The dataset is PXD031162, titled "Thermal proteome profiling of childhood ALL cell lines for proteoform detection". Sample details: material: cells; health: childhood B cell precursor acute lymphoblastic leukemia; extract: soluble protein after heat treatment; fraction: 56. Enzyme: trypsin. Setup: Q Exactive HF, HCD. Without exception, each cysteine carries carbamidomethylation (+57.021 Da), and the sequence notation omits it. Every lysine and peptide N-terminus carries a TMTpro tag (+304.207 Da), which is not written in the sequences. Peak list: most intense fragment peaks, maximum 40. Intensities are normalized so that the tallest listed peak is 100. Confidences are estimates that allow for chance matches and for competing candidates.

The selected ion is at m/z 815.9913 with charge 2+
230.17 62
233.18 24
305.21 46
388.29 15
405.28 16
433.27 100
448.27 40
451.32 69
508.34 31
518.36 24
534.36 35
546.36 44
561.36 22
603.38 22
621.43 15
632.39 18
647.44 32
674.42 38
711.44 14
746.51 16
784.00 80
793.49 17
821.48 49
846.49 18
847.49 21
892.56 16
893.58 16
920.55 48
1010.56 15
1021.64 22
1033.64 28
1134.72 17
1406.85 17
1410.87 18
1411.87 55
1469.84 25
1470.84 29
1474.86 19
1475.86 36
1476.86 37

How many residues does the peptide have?
The peptide has 9 residues.

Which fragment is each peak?
451.32,y1+
711.44,y3+
433.27,b1+
546.36,b2+
603.38,b3+
674.42,b4+
821.48,b5+
920.55,b6+
1033.64,b7+
534.36,y2-CH4SO+
647.44,y3-CH4SO+
746.51,y4-CH4SO+
793.49,y4-NH3+
893.58,y5-CH4SO+
1021.64,y7-CH4SO+
1134.72,y8-CH4SO+
405.28,a1+
518.36,a2+
892.56,a6+
784.00,p-CH4SO++
305.21,intact tag

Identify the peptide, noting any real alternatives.
QIGAFVLM[Oxidation]K
Certainty: 0.90

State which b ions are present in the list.
b1, b2, b3, b4, b5, b6 and b7.

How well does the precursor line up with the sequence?
Theory gives m/z 815.9959; the error is then -5.7 ppm.

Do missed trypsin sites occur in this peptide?
None were missed.